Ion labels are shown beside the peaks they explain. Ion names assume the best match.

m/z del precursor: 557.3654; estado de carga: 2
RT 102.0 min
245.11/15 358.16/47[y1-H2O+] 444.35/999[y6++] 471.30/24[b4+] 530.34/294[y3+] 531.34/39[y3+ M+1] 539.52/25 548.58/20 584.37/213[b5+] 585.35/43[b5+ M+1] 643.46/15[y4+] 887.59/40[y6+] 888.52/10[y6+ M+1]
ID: IIPFLPGK[TMT6plex] - 85%
Mods: a TMT 6/10/11-plex tag on K8
Mass error: +0.2 ppm
Explained intensity: 97%
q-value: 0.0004

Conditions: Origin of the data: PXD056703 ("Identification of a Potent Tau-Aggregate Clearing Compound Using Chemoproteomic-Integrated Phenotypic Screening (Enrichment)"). Organism(s): Homo sapiens. The sample: strain: SH-SY5Y; material: cell lysate; extract: streptavidin enrichment of probe-labelled proteins. Digestion enzyme: trypsin. Measured on Orbitrap Fusion Lumos (CID). Fragment masses are of low resolution, good to about 0.5 m/z.